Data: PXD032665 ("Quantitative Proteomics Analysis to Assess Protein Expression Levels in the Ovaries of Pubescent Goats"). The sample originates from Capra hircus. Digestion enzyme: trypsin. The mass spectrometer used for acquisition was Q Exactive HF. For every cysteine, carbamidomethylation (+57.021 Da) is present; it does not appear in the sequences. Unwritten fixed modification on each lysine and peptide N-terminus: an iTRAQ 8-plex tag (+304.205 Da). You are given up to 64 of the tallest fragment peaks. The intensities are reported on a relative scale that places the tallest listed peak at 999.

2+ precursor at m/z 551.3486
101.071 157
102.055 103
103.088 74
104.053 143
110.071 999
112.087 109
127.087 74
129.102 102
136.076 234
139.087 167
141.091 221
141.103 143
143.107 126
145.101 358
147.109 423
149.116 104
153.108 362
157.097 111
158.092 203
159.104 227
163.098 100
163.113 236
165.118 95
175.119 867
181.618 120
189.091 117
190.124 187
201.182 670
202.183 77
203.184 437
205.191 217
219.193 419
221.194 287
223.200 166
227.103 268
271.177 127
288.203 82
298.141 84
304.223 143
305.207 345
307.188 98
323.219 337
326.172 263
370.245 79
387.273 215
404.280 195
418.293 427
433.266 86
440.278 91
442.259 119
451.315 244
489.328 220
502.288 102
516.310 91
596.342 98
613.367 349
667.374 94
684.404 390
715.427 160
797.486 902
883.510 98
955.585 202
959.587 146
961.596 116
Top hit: LAPEVLR (0.50) or IAPEVLR (0.25) or LAPEVIR (0.25)
Precursor neutral mass: 1100.683 Da
Marked peaks, taking the likeliest candidate:
102.055,E immonium
112.087,R-NH3 immonium
158.092,y1-NH3+
175.119,y1+
271.177,y2-NH3+
288.203,y2+
298.141,int APE
307.188,y5++
326.172,int PEV
370.245,y3-NH3+
387.273,y3+
418.293,b1+
489.328,b2+
516.310,y4+
596.342,y5-NH3+
613.367,y5+
667.374,y6-NH3+
684.404,y6+
715.427,b4+